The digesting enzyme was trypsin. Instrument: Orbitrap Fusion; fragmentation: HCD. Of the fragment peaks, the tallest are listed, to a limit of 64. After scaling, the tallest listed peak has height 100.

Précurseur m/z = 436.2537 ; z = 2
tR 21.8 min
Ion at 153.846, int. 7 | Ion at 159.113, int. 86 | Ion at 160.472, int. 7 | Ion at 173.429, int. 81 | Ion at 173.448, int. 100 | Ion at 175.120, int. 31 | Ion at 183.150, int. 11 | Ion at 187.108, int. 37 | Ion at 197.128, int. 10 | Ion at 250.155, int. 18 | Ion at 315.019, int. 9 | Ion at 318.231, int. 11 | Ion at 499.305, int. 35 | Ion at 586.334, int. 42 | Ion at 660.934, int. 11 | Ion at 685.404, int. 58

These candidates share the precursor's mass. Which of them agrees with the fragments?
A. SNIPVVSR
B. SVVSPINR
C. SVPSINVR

Best fit: B
Matched b and y ions per candidate: 1 for A, 6 for B and 3 for C.

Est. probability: 99%
What each peak is:
159.113,a2
175.120,y1
187.108,b2
250.155,y4++
499.305,y4
586.334,y5
685.404,y6